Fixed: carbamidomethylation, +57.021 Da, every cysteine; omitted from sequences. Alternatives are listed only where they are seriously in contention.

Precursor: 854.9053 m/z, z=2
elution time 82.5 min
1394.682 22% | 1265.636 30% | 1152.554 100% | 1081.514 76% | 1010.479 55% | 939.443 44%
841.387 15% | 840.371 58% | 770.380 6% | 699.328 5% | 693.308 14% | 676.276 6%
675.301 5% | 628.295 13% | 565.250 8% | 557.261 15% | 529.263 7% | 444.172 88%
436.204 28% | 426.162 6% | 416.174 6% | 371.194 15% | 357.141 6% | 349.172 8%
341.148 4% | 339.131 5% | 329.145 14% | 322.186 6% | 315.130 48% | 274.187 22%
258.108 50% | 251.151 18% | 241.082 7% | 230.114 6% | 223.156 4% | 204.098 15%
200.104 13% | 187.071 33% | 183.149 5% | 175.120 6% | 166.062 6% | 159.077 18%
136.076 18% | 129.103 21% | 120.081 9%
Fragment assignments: y3 +SDK at 349.172, y4 +S at 436.204, y5 +E at 565.250, y6 +Q at 693.308, y7 +F at 840.371, y8 +V at 939.443, y9 +A at 1010.479, y10 +A at 1081.514, y11 +A at 1152.554, y12 +I at 1265.636, y13 +E at 1394.682, b2 +DA at 187.071, b3 +Q at 315.130, b4 +E at 444.172, b5 +I at 557.261, b6 +A at 628.295, b7 +A at 699.328, y1-H2O at 129.103, y6-H2O at 675.301, y6-NH3 at 676.276, b4-H2O at 426.162, a2 at 159.077, a5 at 529.263, AQ internal at 200.104, QE-CO internal at 230.114, QE internal at 258.108, AQE internal at 329.145, QEI internal at 371.194, F immonium at 120.081
Ranked matches:
1) DAQEIAAAVFQESSDK, 99%
Formula: C72H113N19O29; Calculated mass: 1707.7952 Da; Bond coverage: 12 of 15; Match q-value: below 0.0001; Precursor neutral mass: 1707.796 Da

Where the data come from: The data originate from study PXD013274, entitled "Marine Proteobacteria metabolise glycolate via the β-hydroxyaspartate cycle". This sample is of Paracoccus denitrificans PD1222 origin. Experimental condition: strain: PD1222; material: cells; time: mid-exponential phase; extract: SDS lysate, tryptic peptides (SP3). Proteolytic enzyme: trypsin. Acquired on Q Exactive.